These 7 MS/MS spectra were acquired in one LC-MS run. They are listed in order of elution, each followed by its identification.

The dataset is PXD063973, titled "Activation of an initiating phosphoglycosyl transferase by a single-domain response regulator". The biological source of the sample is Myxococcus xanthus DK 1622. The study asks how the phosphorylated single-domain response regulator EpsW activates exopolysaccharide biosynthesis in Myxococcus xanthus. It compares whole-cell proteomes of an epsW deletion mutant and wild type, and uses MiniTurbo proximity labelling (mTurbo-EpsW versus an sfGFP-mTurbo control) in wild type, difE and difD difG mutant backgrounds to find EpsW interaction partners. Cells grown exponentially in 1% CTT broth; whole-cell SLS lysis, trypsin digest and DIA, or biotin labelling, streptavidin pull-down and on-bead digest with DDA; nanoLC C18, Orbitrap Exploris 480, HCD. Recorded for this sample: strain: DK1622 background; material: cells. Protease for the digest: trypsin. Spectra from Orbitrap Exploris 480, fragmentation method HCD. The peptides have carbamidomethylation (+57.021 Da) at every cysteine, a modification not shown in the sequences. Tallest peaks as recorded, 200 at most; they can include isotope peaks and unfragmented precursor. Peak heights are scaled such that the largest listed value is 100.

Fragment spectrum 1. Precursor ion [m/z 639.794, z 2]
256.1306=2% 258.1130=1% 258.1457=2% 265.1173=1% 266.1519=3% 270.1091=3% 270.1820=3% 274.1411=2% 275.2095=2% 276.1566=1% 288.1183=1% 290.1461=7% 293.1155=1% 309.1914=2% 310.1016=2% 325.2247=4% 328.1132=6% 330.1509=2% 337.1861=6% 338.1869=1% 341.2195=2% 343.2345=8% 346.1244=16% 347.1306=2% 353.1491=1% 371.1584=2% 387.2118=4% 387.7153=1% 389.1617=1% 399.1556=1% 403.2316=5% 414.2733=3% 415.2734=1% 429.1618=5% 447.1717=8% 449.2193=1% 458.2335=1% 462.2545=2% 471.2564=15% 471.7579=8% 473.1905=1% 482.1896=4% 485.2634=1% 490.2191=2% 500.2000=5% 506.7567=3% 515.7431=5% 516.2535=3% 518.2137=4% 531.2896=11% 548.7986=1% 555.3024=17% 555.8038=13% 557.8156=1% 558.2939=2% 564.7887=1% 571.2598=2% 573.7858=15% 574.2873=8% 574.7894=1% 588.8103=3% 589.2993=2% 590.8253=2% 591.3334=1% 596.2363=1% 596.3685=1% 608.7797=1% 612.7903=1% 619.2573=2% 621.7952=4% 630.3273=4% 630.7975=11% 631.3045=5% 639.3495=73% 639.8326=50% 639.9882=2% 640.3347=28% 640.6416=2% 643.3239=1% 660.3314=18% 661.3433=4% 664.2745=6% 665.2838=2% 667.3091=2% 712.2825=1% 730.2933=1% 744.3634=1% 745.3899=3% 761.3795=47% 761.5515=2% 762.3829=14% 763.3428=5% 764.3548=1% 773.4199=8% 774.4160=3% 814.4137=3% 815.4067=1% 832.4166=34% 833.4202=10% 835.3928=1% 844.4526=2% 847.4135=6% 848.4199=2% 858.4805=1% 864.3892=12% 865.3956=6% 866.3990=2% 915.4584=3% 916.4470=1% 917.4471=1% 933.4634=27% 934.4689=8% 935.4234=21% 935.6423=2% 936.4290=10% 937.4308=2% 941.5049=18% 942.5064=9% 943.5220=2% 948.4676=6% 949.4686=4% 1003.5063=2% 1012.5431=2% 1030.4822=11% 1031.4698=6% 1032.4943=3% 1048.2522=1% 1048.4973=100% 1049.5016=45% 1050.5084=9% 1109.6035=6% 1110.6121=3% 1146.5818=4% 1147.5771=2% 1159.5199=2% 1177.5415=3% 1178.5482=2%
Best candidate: TEDTATEQLDR
Confidence: confident
PTMs: none
Matched intensity: 45%
Bond coverage: 9 of 10
Source protein: Uncharacterized protein (MXAN_0816, Q1DE44)
Location: 441-451
Matched peaks: 290.1461 [y2+] | 403.2316 [y3+] | 531.2896 [y4+] | 660.3314 [y5+] | 761.3795 [y6+] | 832.4166 [y7+] | 933.4634 [y8+] | 1048.4973 [y9+] | 1177.5415 [y10+] | 346.1244 [b3+] | 447.1717 [b4+] | 518.2137 [b5+] | 619.2573 [b6+] | 814.4137 [y7-H2O+] | 915.4584 [y8-H2O+] | 458.2335 [y8-H2O++] | 1030.4822 [y9-H2O+] | 1031.4698 [y9-NH3+] | 515.7431 [y9-H2O++] | 1159.5199 [y10-H2O+] | 328.1132 [b3-H2O+] | 429.1618 [b4-H2O+] | 500.2000 [b5-H2O+] | 730.2933 [b7-H2O+] | 256.1306 [internal-TAT-H2O] | 270.1091 [internal-DTA-H2O] | 274.1411 [internal-TAT] | 288.1183 [internal-DTA] | 347.1306 [b3+ M+1] | 762.3829 [y6+ M+1] | 833.4202 [y7+ M+1] | 934.4689 [y8+ M+1] | 1049.5016 [y9+ M+1] | 1050.5084 [y9+ M+2] | 1178.5482 [y10+ M+1]
Probable co-eluting peptide: TKLATVCEEAR [z=2] - 343.2345 [b3+] | 414.2733 [b4+] | 664.2745 [y5+] | 763.3428 [y6+] | 774.4160 [b7+] | 864.3892 [y7+] | 935.4234 [y8+]

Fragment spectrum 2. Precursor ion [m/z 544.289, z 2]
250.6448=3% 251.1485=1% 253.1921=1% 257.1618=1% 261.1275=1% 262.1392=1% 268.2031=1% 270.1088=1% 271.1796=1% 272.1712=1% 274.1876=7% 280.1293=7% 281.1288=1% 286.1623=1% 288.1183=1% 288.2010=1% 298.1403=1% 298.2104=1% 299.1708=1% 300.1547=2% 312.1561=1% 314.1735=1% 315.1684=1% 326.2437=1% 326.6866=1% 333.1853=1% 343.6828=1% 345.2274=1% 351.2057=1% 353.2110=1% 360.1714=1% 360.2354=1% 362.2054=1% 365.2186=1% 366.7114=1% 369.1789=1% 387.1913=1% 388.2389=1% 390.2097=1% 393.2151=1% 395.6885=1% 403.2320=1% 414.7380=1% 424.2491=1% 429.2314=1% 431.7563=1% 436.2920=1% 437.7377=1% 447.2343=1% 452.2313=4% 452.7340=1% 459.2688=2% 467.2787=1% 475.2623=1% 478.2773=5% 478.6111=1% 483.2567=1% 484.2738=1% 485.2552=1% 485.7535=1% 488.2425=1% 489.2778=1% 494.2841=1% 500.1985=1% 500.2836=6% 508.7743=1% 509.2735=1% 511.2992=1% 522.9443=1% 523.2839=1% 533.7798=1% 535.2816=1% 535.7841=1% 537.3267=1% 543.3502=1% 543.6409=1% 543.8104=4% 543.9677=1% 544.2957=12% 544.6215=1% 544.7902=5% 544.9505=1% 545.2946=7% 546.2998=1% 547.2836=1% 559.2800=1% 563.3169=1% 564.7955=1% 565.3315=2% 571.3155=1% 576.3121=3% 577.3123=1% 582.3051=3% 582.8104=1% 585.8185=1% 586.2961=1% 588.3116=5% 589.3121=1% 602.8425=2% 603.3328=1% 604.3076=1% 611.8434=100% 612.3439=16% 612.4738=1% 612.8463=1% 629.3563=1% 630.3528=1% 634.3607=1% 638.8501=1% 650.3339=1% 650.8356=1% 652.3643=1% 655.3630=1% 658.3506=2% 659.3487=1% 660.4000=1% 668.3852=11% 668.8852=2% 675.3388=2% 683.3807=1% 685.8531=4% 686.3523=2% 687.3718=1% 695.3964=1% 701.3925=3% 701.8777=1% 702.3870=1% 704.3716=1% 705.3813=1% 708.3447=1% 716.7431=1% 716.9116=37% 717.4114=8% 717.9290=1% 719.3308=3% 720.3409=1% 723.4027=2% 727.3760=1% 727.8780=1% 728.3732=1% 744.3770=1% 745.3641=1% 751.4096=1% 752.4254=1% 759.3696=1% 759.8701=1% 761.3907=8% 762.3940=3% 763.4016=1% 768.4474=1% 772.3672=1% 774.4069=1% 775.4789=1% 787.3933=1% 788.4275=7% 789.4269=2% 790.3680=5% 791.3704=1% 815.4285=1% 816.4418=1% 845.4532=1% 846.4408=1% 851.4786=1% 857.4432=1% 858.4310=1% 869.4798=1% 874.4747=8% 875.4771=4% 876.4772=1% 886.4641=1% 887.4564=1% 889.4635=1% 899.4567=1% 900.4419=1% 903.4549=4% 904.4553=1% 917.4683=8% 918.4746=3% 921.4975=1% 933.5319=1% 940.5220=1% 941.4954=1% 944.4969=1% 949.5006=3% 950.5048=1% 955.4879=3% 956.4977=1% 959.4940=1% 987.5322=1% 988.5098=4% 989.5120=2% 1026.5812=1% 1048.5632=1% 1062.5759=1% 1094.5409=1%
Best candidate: VAESLENAVR
Confidence: fairly confident
PTMs: none
Matched intensity: 15%
Bond coverage: 8 of 9
Source protein: Uncharacterized protein (MXAN_3953, Q1D5E0)
Location: 426-435
Matched peaks: 274.1876 [y2+] | 345.2274 [y3+] | 459.2688 [y4+] | 588.3116 [y5+] | 701.3925 [y6+] | 351.2057 [y6++] | 788.4275 [y7+] | 917.4683 [y8+] | 988.5098 [y9+] | 300.1547 [b3+] | 387.1913 [b4+] | 257.1618 [y2-NH3+] | 683.3807 [y6-H2O+] | 899.4567 [y8-H2O+] | 900.4419 [y8-NH3+] | 369.1789 [b4-H2O+] | 535.2816 [prec-H2O++] | 544.2957 [prec++] | 535.7841 [prec-H2O++ M+1] | 589.3121 [y5+ M+1] | 789.4269 [y7+ M+1] | 918.4746 [y8+ M+1] | 989.5120 [y9+ M+1]
Probable co-eluting peptide: VLLGQSVSQR [z=2] - 326.2437 [b3+] | 390.2097 [y3+] | 489.2778 [y4+] | 576.3121 [y5+] | 704.3716 [y6+] | 761.3907 [y7+] | 874.4747 [y8+]

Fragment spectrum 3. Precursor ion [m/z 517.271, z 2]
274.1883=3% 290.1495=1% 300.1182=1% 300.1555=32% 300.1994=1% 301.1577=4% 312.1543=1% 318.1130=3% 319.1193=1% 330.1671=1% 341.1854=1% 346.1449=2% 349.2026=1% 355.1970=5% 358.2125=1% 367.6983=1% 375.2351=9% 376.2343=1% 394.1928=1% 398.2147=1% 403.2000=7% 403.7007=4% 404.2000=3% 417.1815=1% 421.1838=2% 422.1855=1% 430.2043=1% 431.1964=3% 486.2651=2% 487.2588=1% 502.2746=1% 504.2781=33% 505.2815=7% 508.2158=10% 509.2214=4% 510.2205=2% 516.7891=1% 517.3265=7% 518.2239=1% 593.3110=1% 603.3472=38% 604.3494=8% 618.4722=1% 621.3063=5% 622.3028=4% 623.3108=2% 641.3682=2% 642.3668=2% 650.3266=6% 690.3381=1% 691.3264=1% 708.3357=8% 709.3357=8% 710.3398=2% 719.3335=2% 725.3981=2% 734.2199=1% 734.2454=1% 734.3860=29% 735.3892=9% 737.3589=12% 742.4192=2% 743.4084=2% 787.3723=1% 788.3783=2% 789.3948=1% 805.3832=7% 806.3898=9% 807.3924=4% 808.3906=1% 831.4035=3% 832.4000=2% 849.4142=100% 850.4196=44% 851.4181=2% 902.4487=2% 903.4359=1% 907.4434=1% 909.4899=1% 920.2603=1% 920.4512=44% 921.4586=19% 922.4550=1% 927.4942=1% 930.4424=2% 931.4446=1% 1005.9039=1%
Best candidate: LADMVETVR
Confidence: confident
PTMs: none
Matched intensity: 74%
Bond coverage: 7 of 8
Source protein: Uncharacterized protein (MXAN_4835, Q1D2X7)
Location: 149-157
Matched peaks: 274.1883 [y2+] | 375.2351 [y3+] | 504.2781 [y4+] | 603.3472 [y5+] | 734.3860 [y6+] | 367.6983 [y6++] | 849.4142 [y7+] | 920.4512 [y8+] | 300.1555 [b3+] | 431.1964 [b4+] | 358.2125 [y3-NH3+] | 486.2651 [y4-H2O+] | 831.4035 [y7-H2O+] | 902.4487 [y8-H2O+] | 403.2000 [a4+] | 312.1543 [internal-VET-H2O] | 318.1130 [internal-ADM] | 330.1671 [internal-VET] | 346.1449 [internal-DMV] | 417.1815 [internal-ADMV] | 301.1577 [b3+ M+1] | 319.1193 [internal-ADM M+1] | 404.2000 [a4+ M+1] | 505.2815 [y4+ M+1] | 604.3494 [y5+ M+1] | 735.3892 [y6+ M+1] | 832.4000 [y7-H2O+ M+1] | 850.4196 [y7+ M+1] | 851.4181 [y7+ M+2] | 921.4586 [y8+ M+1] | 922.4550 [y8+ M+2]

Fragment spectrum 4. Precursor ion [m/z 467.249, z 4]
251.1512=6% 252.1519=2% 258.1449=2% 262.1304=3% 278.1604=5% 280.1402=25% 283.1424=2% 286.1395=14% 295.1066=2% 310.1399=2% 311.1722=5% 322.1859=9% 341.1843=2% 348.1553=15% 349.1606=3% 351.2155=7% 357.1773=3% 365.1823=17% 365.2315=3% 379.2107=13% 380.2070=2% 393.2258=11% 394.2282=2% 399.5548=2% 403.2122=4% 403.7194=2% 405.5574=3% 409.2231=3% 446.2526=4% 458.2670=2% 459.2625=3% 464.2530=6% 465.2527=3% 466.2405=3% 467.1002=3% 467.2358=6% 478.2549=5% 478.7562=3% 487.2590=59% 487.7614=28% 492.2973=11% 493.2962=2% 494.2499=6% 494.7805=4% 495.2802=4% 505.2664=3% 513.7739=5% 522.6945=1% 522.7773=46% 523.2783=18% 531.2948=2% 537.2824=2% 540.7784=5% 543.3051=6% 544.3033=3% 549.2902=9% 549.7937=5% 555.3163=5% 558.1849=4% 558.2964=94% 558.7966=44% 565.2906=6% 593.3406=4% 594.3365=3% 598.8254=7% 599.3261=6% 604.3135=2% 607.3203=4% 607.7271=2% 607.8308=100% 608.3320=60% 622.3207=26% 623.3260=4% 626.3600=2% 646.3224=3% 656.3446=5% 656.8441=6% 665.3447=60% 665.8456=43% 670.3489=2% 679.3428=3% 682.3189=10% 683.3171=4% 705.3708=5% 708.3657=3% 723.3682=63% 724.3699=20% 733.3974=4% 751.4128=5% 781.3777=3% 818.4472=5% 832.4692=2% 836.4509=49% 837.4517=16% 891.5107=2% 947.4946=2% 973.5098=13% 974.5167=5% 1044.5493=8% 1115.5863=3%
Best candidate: HASLTGDVPPPPAAPPDVK
Confidence: fairly confident
PTMs: none
Matched intensity: 7%
Bond coverage: 8 of 18
Source protein: Uncharacterized protein (MXAN_2454, Q1D9J9)
Location: 152-170
Matched peaks: 458.2670 [y4+] | 555.3163 [y5+] | 278.1604 [y5++] | 626.3600 [y6+] | 891.5107 [y9+] | 446.2526 [y9++] | 494.7805 [y10++] | 543.3051 [y11++] | 409.2231 [b4+] | 682.3189 [b7+] | 781.3777 [b8+] | 656.3446 [b14++] | 670.3489 [y14-NH3++] | 549.2902 [b6-H2O+] | 495.2802 [y10++ M+1] | 656.8441 [b14++ M+1] | 683.3171 [b7+ M+1]

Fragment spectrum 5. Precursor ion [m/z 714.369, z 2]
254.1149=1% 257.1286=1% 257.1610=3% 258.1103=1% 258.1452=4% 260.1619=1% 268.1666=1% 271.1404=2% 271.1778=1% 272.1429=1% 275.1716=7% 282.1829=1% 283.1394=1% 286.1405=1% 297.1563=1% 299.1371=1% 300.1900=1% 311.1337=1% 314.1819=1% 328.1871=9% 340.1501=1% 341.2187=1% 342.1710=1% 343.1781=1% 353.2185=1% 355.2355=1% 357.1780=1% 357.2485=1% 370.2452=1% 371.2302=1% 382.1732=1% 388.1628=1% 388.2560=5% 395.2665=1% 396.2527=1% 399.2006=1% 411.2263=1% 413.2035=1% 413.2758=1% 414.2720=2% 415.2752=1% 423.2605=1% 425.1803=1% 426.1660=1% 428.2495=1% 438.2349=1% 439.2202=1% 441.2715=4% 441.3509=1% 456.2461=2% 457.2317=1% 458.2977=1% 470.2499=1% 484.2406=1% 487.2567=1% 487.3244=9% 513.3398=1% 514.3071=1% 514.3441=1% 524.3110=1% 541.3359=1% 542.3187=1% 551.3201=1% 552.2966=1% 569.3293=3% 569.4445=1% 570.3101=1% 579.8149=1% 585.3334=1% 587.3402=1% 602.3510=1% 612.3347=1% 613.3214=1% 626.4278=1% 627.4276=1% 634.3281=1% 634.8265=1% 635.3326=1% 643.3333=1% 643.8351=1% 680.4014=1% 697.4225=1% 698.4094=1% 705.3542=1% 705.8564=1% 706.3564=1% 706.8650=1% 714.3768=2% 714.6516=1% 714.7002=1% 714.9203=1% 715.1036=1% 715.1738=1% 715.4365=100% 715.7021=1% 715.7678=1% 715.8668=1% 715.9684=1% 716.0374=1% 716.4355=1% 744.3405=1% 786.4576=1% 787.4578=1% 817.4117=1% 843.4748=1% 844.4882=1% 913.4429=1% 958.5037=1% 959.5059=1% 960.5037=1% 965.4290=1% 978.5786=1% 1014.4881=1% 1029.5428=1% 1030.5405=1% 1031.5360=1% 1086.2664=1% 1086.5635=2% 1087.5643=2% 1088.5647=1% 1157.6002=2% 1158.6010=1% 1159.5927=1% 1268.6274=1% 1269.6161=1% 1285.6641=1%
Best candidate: AAQAGADGCLVGPLK
Confidence: confident
PTMs: only the fixed ones
Matched intensity: 10%
Bond coverage: 11 of 14
Source protein: Response regulator/GGDEF domain protein (MXAN_5340, Q1D1I3)
Location: 90-104
Matched peaks: 357.2485 [y3+] | 414.2720 [y4+] | 513.3398 [y5+] | 626.4278 [y6+] | 786.4576 [y7+] | 843.4748 [y8+] | 958.5037 [y9+] | 1029.5428 [y10+] | 1086.5635 [y11+] | 1157.6002 [y12+] | 1285.6641 [y13+] | 643.3333 [y13++] | 271.1404 [b3+] | 399.2006 [b5+] | 1268.6274 [y13-NH3+] | 634.3281 [y13-H2O++] | 254.1149 [b3-NH3+] | 382.1732 [b5-NH3+] | 705.8564 [prec-NH3++] | 272.1429 [b3+ M+1] | 415.2752 [y4+ M+1] | 514.3441 [y5+ M+1] | 627.4276 [y6+ M+1] | 634.8265 [y13-H2O++ M+1] | 635.3326 [y13-H2O++ M+2] | 643.8351 [y13++ M+1] | 706.3564 [prec-NH3++ M+1] | 787.4578 [y7+ M+1] | 959.5059 [y9+ M+1] | 960.5037 [y9+ M+2] | 1030.5405 [y10+ M+1] | 1031.5360 [y10+ M+2] | 1087.5643 [y11+ M+1] | 1088.5647 [y11+ M+2] | 1158.6010 [y12+ M+1]

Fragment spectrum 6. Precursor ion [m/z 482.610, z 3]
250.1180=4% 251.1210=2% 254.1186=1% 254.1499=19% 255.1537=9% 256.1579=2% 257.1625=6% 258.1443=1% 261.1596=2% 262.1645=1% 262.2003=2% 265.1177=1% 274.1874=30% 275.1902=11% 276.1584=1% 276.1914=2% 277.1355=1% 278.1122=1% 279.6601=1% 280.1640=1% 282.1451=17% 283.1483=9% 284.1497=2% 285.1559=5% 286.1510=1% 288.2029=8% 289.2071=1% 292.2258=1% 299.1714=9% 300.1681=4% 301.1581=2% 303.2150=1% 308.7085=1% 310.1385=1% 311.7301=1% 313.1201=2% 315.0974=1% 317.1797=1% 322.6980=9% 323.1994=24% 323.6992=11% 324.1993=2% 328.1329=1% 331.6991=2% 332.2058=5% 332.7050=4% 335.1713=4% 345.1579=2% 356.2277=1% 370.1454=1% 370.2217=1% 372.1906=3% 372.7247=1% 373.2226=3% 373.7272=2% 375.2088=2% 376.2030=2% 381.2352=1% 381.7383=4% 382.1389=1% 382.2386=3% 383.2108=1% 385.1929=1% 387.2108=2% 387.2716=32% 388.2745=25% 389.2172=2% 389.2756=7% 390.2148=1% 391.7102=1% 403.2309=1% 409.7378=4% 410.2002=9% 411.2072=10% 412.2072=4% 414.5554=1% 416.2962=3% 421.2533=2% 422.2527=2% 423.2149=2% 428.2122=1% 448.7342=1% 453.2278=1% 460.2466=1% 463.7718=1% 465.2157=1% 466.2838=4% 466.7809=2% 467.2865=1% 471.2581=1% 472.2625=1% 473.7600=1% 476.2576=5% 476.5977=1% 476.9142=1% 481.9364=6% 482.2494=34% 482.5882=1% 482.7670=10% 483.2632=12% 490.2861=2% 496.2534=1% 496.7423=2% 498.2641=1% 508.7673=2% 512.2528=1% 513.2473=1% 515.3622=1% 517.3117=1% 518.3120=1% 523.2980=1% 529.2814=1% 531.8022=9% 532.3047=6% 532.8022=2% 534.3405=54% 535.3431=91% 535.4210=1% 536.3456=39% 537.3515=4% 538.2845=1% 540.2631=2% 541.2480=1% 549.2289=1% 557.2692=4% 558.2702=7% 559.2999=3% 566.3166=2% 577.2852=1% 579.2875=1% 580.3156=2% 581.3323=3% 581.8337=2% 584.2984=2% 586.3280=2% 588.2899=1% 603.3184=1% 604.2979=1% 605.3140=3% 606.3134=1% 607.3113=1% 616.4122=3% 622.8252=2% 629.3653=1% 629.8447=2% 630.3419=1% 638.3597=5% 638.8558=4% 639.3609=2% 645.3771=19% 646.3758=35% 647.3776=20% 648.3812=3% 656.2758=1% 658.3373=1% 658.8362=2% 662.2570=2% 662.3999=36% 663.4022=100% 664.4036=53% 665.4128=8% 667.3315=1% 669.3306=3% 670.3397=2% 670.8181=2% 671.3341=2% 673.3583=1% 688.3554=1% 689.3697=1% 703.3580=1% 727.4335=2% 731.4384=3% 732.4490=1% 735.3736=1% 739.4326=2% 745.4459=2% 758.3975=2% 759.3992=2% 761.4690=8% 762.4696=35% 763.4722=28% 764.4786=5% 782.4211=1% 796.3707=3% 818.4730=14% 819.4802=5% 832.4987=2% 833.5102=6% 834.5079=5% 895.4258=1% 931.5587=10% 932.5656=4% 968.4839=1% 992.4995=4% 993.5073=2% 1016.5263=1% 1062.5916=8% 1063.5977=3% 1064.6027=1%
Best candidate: AVNVMLSDTVLKR
Confidence: fairly confident
PTMs: none
Matched intensity: 10%
Bond coverage: 10 of 12
Source protein: Adenylate cyclase (MXAN_3956, Q1D5D7)
Location: 248-260
Matched peaks: 303.2150 [y2+] | 416.2962 [y3+] | 515.3622 [y4+] | 616.4122 [y5+] | 308.7085 [y5++] | 731.4384 [y6+] | 818.4730 [y7+] | 409.7378 [y7++] | 931.5587 [y8+] | 466.2838 [y8++] | 1062.5916 [y9+] | 531.8022 [y9++] | 581.3323 [y10++] | 638.3597 [y11++] | 285.1559 [b3+] | 523.2980 [y9-NH3++] | 629.8447 [y11-NH3++] | 257.1625 [a3+] | 466.7809 [y8++ M+1] | 467.2865 [y8++ M+2] | 532.3047 [y9++ M+1] | 532.8022 [y9++ M+2] | 581.8337 [y10++ M+1] | 630.3419 [y11-NH3++ M+1] | 638.8558 [y11++ M+1] | 639.3609 [y11++ M+2] | 819.4802 [y7+ M+1] | 932.5656 [y8+ M+1] | 1063.5977 [y9+ M+1] | 1064.6027 [y9+ M+2]
Probable co-eluting peptide: EAVQFLVR [z=2] - 274.1874 [y2+] | 387.2716 [y3+] | 428.2122 [b4+] | 534.3405 [y4+] | 662.3999 [y5+] | 761.4690 [y6+] | 832.4987 [y7+]

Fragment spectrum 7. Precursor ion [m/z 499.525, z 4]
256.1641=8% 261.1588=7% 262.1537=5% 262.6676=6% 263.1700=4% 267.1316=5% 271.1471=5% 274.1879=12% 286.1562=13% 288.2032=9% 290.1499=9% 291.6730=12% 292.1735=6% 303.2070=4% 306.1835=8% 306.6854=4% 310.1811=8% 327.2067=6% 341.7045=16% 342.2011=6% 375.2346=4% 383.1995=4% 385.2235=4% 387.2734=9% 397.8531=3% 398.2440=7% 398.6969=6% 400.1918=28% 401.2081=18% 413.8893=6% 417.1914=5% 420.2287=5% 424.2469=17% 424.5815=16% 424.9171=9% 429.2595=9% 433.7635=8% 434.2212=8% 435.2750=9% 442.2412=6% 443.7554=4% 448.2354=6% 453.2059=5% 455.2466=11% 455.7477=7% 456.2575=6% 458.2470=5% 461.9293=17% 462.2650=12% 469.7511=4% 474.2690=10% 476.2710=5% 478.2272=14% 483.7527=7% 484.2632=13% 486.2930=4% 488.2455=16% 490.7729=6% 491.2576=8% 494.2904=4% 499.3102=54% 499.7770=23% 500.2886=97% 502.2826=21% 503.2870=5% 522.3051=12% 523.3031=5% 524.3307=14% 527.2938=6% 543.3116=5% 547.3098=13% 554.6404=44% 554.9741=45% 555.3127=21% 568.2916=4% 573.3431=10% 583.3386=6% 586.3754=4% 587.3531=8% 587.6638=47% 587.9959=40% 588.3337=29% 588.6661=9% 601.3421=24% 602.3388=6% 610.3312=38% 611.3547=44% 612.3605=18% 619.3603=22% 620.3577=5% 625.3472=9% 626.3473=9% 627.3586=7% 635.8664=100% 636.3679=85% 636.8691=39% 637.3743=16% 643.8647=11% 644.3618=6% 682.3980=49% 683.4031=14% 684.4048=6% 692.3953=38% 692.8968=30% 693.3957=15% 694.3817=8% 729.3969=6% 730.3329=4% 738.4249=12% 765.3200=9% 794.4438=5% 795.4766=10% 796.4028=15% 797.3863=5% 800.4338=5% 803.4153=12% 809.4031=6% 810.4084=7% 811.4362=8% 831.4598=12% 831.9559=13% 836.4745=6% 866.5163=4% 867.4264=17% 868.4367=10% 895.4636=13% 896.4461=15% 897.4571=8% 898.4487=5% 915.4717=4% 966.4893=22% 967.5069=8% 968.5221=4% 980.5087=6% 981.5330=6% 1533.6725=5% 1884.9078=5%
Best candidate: AYVGGRPELADALASHLVR
Confidence: confident
PTMs: none
Matched intensity: 28%
Bond coverage: 11 of 18
Source protein: Polyketide synthase type I (MXAN_3462, Q1D6R4)
Location: 446-464
Matched peaks: 274.1879 [y2+] | 387.2734 [y3+] | 524.3307 [y4+] | 262.6676 [y4++] | 611.3547 [y5+] | 306.1835 [y5++] | 682.3980 [y6+] | 341.7045 [y6++] | 795.4766 [y7+] | 398.2440 [y7++] | 866.5163 [y8+] | 433.7635 [y8++] | 981.5330 [y9+] | 583.3386 [y11++] | 831.4598 [y16++] | 554.6404 [y16+++] | 587.6638 [y17+++] | 794.4438 [y15-NH3++] | 796.4028 [b16-NH3++] | 256.1641 [internal-ALA] | 263.1700 [y4++ M+1] | 306.6854 [y5++ M+1] | 554.9741 [y16+++ M+1] | 555.3127 [y16+++ M+2] | 587.9959 [y17+++ M+1] | 588.3337 [y17+++ M+2] | 588.6661 [y17+++ M+3] | 612.3605 [y5+ M+1] | 683.4031 [y6+ M+1] | 684.4048 [y6+ M+2] | 831.9559 [y16++ M+1]